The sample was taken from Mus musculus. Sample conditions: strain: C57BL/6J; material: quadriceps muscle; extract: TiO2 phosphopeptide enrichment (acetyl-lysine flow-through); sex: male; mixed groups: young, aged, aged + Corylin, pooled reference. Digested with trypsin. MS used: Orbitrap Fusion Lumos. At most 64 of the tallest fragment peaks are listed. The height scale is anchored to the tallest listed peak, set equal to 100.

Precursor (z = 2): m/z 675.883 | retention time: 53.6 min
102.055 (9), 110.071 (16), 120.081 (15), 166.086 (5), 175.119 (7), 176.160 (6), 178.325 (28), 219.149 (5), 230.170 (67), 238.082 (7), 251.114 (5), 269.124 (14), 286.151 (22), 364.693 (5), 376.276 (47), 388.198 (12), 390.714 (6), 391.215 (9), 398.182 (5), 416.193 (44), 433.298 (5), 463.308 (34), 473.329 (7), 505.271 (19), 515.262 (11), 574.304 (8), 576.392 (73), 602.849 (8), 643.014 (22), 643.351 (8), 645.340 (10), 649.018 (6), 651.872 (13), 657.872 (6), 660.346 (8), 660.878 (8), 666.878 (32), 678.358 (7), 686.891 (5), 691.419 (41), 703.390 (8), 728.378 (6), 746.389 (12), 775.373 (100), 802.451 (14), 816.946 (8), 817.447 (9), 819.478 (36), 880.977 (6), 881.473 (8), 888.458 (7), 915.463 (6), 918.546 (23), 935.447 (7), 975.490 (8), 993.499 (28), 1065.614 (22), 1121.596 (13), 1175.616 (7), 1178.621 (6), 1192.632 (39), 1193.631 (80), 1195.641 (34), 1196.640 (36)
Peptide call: [Acetyl]-SRFVQDLSK[TMT6plex] (prob. 0.99)
Formula: C57[13C]4H100N15[15N]O18 | Theoretical neutral mass: 1349.7506 Da | Explained intensity: 53% | Measured neutral mass: 1349.751 Da | Residues the ladder does not order: S1-R2
Annotated peaks: 775.37 (b6), 576.39 (y3), 230.17 (intact tag), 376.28 (y1), 416.19 (b3-NH3), 691.42 (y4), 819.48 (y5), 463.31 (y2), 666.88 (prec-H2O 2+), 918.55 (y6), 286.15 (b2), 1065.61 (y7), 120.08 (imm F), 269.12 (b2-NH3), 802.45 (y5-NH3), 515.26 (b4-NH3), 102.06 (a1), 660.35 (b5), 602.85 (y8-NH3 2+), 975.49 (b8), 888.46 (b7)